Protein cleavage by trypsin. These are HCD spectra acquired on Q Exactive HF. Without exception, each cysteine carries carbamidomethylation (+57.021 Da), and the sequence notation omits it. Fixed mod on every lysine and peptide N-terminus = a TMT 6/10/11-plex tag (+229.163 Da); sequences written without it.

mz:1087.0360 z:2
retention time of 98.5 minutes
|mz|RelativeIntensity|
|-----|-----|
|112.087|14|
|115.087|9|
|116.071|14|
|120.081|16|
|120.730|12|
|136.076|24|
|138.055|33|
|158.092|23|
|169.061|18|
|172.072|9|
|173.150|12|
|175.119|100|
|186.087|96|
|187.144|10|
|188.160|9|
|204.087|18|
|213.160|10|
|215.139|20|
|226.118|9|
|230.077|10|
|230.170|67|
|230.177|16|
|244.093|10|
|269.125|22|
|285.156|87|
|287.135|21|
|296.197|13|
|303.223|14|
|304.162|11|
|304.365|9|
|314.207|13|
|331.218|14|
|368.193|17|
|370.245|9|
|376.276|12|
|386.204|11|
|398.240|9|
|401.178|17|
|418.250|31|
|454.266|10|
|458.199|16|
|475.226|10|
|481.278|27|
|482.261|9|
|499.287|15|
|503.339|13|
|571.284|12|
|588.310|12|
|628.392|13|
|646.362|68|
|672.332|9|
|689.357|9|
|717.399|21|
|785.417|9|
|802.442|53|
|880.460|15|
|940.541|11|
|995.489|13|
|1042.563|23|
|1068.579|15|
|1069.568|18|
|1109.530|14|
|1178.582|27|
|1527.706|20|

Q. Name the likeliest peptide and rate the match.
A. TSIDAYDNFDNISLAQ[+0.9840]R - good

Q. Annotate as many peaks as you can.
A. 175.119 y_1 | 304.162 y_2 | 802.442 y_7 | 1178.582 y_10 | 1527.706 y_13 | 331.218 b_1 | 418.250 b_2 | 646.362 b_4 | 717.399 b_5 | 880.460 b_6 | 995.489 b_7 | 1109.530 b_8 | 158.092 y_1-17 | 287.135 y_2-17 | 785.417 y_7-17 | 303.223 a_1 | 503.339 a_3 | 296.197 internal ISL-18 | 314.207 internal ISL | 112.087 Imm-R-17 | 120.081 Imm-F | 136.076 Imm-Y | 230.170 whole tag

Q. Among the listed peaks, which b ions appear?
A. b1, b2, b4, b5, b6, b7 and b8.

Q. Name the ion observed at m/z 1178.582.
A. It is y_10 at m/z 1178.582: the last 10 residues (NFDNISLAQR), charge 1+.

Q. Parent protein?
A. Clathrin heavy chain 1 (CLTC, Q00610), residues 1482 to 1498.

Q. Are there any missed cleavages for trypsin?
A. No missed cleavages.